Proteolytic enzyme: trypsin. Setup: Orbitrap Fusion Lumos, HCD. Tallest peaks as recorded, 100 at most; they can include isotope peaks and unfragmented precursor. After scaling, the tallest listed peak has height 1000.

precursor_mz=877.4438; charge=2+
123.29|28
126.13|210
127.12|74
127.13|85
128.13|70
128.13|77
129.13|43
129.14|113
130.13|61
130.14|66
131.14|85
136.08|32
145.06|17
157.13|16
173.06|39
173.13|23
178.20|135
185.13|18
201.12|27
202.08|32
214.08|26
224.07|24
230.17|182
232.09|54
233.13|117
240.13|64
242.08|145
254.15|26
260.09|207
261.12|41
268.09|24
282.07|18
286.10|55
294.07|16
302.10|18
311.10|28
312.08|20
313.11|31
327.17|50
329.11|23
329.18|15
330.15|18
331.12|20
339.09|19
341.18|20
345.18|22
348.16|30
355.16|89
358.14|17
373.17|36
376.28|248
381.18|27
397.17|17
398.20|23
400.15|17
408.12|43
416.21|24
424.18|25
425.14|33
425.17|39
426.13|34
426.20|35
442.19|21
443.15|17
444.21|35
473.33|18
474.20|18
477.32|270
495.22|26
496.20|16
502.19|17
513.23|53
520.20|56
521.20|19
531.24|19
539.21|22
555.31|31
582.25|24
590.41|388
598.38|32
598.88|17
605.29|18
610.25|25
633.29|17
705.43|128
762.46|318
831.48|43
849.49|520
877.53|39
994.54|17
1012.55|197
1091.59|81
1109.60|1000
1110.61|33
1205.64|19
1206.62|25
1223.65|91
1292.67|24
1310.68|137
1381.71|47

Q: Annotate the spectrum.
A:
126.13 → reporter ion
127.12 → reporter ion
127.13 → reporter ion
128.13 → reporter ion
128.13 → reporter ion
129.13 → reporter ion
129.14 → reporter ion
130.13 → reporter ion
130.14 → reporter ion
131.14 → reporter ion
136.08 → Imm-Y
145.06 → a2
157.13 → int LA-CO
173.06 → b2
173.13 → int SL-CO
185.13 → int LA
201.12 → int SL
202.08 → int SN
230.17 → tag ion
232.09 → a3
233.13 → int PY-CO
242.08 → b3-H2O
260.09 → b3
261.12 → int PY
329.18 → int GSLA
330.15 → int PYS-H2O
345.18 → a4
348.16 → int PYS
355.16 → b4-H2O
373.17 → b4
376.28 → y1
416.21 → a5
426.20 → b5-H2O
444.21 → b5
477.32 → y2
513.23 → b6-H2O
520.20 → int PYSGD
531.24 → b6
555.31 → y8^2
590.41 → y3
633.29 → int PYSGDL
705.43 → y4
762.46 → y5
831.48 → y6-H2O
849.49 → y6
994.54 → y7-H2O
1012.55 → y7
1091.59 → y8-H2O
1109.60 → y8
1110.61 → y8 13C
1205.64 → y9-H2O
1206.62 → y9-NH3
1223.65 → y9
1292.67 → y10-H2O
1310.68 → y10
1381.71 → y11

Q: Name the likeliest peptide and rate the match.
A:
  DGSLASNPYSGDLTK(tmt) (99%)

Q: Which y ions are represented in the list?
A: y1, y2, y3, y4, y5, y6, y7, y8, y9, y10 and y11.

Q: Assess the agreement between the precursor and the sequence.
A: Compared with the calculated m/z (877.4439), the error amounts to -0.1 ppm.

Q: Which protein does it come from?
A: Ubiquitin-associated protein 2-like (Ubap2l, Q80X50), residues 870 to 884; number of other genes with the same peptide: 1.